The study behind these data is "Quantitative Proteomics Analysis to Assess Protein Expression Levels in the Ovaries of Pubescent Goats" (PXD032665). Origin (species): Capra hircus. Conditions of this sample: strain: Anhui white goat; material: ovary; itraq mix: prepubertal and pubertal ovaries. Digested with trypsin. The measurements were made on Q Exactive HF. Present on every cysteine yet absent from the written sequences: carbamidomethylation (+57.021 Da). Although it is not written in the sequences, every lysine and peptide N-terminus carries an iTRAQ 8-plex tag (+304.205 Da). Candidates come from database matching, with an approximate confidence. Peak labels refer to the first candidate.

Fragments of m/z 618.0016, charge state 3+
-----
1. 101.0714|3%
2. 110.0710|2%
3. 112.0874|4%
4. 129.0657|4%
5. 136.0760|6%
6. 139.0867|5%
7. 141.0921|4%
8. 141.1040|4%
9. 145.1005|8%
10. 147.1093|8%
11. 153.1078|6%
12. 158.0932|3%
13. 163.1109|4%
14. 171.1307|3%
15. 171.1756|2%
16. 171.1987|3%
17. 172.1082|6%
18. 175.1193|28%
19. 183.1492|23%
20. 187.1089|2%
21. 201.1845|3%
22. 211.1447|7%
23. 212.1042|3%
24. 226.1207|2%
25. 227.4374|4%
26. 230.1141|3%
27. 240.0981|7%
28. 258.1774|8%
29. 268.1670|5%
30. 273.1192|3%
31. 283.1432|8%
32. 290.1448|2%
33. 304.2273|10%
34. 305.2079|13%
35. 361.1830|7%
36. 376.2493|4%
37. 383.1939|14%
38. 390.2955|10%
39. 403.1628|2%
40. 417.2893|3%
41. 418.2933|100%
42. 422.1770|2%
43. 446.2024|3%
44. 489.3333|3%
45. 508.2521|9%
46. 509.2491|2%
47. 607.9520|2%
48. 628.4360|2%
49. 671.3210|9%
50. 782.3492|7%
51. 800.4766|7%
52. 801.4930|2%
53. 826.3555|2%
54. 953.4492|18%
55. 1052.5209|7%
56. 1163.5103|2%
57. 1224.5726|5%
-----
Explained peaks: y1 (175.12), y2 (290.14), y3 (361.18), y4 (508.25), y5 (671.32), y8 (953.45), y9 (1052.52), y11 (1224.57), b1 (418.29), b3 (628.44), b5 (800.48), y1-NH3 (158.09), y2-NH3 (273.12), y6-NH3 (782.35), a1 (390.30), int. PI-CO (183.15), int. PI (211.14), int. T[Dehydrated]Q (212.10), int. PIG (268.17), int. AT[Dehydrated]Q (283.14), int. PIGD (383.19), int. AT[Dehydrated]QY (446.20), imm(Q) (101.07), imm(R-NH3) (112.09), imm(Y) (136.08)
Ranked matches:
* LPIGDVAT[Dehydrated]QYFADR (confidence 85%)
* none of these (confidence 15%)
Chemical formula: C78[13C]7H130N21[15N]O24; Calculated mass: 1850.9834 Da; Mass error: -0.2 ppm; Cleavages seen: 9 of 13; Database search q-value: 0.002; Protein's organism: Capra hircus